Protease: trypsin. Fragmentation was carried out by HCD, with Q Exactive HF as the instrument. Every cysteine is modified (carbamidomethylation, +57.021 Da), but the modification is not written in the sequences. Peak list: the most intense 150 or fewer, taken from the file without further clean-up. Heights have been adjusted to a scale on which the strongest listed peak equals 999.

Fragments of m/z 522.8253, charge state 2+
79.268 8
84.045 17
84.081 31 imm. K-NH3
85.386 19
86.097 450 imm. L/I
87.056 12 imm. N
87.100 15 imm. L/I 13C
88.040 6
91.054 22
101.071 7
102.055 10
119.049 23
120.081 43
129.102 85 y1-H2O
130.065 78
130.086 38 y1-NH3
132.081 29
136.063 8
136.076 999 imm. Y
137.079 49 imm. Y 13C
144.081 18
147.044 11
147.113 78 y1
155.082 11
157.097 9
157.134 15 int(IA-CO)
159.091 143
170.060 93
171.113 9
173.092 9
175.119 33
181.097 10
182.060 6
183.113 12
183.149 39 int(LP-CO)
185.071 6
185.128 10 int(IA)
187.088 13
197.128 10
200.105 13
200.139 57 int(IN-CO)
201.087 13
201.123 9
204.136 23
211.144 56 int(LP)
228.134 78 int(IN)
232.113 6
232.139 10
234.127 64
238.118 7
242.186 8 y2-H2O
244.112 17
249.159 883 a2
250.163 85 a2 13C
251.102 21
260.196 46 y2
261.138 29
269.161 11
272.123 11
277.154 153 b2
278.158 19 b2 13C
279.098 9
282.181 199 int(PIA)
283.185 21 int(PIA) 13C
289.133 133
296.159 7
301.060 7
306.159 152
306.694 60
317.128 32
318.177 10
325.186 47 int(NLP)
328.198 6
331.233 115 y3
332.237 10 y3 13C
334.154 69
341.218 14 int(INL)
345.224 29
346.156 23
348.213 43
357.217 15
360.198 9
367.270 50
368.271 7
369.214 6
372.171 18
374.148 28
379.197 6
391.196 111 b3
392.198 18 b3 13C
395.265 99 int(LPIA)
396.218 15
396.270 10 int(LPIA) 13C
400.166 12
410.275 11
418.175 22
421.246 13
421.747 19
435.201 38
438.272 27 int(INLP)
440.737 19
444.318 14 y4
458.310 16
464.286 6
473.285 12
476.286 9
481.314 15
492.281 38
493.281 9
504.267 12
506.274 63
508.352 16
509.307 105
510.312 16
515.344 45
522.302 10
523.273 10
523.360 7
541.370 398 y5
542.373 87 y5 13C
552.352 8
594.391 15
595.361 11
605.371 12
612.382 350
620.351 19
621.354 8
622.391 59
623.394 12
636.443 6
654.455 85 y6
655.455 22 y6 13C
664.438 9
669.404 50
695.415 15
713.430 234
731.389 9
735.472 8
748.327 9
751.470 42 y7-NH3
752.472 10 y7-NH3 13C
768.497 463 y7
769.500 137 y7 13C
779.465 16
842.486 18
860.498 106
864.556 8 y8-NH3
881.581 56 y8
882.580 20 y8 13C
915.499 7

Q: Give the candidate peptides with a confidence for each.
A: YINLPIAIK 99%

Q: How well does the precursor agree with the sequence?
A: theoretical_mz=522.8262; error=-1.8 ppm.

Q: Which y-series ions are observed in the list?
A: y1, y2, y3, y4, y5, y6, y7 and y8.